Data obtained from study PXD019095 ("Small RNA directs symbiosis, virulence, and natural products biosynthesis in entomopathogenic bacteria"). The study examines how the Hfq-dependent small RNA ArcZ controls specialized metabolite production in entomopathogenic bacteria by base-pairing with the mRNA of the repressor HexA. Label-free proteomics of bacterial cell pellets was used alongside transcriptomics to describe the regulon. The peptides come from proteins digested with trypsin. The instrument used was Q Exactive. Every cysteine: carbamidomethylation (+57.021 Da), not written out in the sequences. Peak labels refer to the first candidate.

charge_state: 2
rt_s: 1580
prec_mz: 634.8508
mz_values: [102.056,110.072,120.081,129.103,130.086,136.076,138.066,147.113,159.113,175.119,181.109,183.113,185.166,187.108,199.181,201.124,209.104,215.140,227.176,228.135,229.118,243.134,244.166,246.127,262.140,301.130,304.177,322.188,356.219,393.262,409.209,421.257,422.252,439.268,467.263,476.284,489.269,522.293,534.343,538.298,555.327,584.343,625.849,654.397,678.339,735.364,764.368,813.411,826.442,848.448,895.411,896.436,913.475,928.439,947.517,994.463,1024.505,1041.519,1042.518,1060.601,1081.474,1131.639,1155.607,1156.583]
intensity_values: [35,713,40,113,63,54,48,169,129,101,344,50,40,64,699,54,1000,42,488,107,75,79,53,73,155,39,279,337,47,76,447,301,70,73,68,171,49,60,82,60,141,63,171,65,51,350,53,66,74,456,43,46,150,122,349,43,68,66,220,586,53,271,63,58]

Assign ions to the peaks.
{"110.072": "H immonium", "175.119": "y1", "181.109": "a2", "183.113": "internal-SI-18", "201.124": "internal-SI", "209.104": "b2", "215.140": "internal-IT", "304.177": "b3-18", "322.188": "b3", "393.262": "a4", "421.257": "b4", "476.284": "y4", "522.293": "y10-17^2", "534.343": "b5", "625.849": "prec-18^2", "678.339": "y6", "735.364": "y7", "848.448": "y8", "947.517": "y9", "1060.601": "y10", "1131.639": "y11"}

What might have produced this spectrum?
HALVIGSDSITR
Chance of being right: 0.99

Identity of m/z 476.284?
m/z 476.284 is labelled y4, which refers to the last 4 residues (SITR), charge 1+.

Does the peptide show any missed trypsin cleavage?
Zero.